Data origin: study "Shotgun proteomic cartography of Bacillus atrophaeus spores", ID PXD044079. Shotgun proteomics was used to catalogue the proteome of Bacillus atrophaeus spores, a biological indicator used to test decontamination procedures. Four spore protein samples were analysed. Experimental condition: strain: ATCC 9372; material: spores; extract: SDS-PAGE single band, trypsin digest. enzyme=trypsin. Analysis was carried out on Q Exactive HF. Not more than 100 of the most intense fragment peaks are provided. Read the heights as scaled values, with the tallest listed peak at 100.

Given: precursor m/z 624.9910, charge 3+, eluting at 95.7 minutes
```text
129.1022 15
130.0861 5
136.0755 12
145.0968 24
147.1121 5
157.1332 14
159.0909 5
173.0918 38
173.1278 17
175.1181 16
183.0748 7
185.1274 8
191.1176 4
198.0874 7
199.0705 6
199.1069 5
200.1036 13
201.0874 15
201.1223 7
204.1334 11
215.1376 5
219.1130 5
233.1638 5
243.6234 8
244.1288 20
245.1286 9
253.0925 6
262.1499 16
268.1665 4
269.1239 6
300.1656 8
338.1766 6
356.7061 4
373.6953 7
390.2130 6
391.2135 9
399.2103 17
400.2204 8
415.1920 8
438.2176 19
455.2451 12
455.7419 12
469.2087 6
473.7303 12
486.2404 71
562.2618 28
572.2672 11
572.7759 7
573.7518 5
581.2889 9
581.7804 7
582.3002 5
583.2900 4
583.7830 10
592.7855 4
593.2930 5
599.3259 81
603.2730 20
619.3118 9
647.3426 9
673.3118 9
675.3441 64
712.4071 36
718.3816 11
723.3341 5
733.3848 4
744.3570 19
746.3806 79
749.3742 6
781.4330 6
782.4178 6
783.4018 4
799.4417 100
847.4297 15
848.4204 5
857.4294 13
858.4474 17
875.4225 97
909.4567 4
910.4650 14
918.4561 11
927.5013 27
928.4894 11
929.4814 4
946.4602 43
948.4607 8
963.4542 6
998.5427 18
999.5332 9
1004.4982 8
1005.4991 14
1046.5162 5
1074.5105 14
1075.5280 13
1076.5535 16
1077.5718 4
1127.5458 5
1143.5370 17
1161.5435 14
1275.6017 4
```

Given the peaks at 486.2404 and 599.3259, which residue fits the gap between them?
Observed difference: 113.0855. Matching residue: leucine or isoleucine (L/I). Residue mass: 113.0841.

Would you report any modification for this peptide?
No reportable modification.

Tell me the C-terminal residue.
Residue: arginine (R).

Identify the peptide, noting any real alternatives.
REEFLAEAQSLLSHSR 0.99

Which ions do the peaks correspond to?
internal LA-CO at 157.1332; internal AE-CO at 173.0918; internal SL-CO at 173.1278; y1+ at 175.1181; internal AE-H2O at 183.0748; internal LA at 185.1274; internal AQ at 200.1036; internal AE at 201.0874; internal SL at 201.1223; y4++ at 243.6234; y2-NH3+ at 245.1286; y2+ at 262.1499; b2-NH3+ at 269.1239; y5++ at 300.1656; b5++ at 338.1766; y6++ at 356.7061; b6++ at 373.6953; y7-H2O++ at 391.2135; y3+ at 399.2103; y7++ at 400.2204; b3+ at 415.1920; b7++ at 438.2176; y8-H2O++ at 455.2451; y8-NH3++ at 455.7419; y4-NH3+ at 469.2087; b8++ at 473.7303; y4+ at 486.2404; b4+ at 562.2618; b10-H2O++ at 572.2672; b10-NH3++ at 572.7759; b10++ at 581.2889; y5-NH3+ at 582.3002; y5+ at 599.3259; prec-NH3+++ at 619.3118; y12-H2O++ at 647.3426; b5+ at 675.3441; y6+ at 712.4071; a6+ at 718.3816; b6+ at 746.3806; y7-H2O+ at 781.4330; y7-NH3+ at 782.4178; y7+ at 799.4417; a7+ at 847.4297; b7+ at 875.4225; y8-NH3+ at 910.4650; y8+ at 927.5013; b8+ at 946.4602; y9+ at 998.5427; a9+ at 1046.5162; b9+ at 1074.5105; b10-H2O+ at 1143.5370; b10+ at 1161.5435

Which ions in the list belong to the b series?
b3, b4, b5, b6, b7, b8, b9 and b10.

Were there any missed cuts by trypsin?
1 in total, after R1.